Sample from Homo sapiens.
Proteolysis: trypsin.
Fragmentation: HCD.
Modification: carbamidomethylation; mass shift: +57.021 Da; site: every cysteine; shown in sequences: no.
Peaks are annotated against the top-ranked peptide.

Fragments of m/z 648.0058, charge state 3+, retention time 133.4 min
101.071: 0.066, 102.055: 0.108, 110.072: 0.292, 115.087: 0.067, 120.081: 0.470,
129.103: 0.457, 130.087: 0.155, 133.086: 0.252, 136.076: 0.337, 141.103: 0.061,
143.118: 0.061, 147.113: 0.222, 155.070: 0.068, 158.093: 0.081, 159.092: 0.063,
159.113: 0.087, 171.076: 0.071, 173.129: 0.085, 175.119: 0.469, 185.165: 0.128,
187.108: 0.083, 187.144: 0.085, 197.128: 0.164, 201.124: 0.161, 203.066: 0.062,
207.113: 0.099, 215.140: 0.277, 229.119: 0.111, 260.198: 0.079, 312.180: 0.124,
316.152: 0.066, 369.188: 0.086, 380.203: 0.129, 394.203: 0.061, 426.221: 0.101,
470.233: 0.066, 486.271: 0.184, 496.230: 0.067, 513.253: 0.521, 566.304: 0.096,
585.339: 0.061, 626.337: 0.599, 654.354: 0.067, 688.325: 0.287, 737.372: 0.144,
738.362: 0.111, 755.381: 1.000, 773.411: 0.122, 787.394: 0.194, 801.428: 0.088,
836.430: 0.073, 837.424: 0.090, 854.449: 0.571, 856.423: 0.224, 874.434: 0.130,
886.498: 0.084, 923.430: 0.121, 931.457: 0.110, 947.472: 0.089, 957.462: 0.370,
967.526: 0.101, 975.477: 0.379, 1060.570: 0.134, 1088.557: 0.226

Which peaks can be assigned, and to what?
175.119: y1 +R, 312.180: y2 +H, 426.221: y3 +N, 513.253: y4 +S, 626.337: y5 +L, 755.381: y6 +E, 854.449: y7 +V, 967.526: y8 +L, 203.066: b2 +SD, 316.152: b3 +L, 688.325: b6 +RTD, 787.394: b7 +V, 394.203: b7(2+), 874.434: b8 +S, 975.477: b9 +T, 1088.557: b10 +L, 158.093: y1-17, 496.230: y4-17, 737.372: y6-18, 369.188: y6-18(2+), 836.430: y7-18, 837.424: y7-17, 856.423: b8-18, 957.462: b9-18, 1060.570: a10, 159.113: internal VS-28, 173.129: internal LS-28, 187.108: internal VS, 187.144: internal TL-28, 197.128: internal TL-18, 201.124: internal LS, 215.140: internal TL, 229.119: internal DL, 486.271: internal DLRT, 102.055: imm E, 110.072: imm H

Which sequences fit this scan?
1. SDLRTDVSTLVELSNHR (prob. 99%)

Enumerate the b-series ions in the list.
b2, b3, b6, b7, b8, b9 and b10.

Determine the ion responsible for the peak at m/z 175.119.
m/z 175.119 is due to y1, that is, the last residue (R), charge 1+.

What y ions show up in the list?
y1, y2, y3, y4, y5, y6, y7 and y8.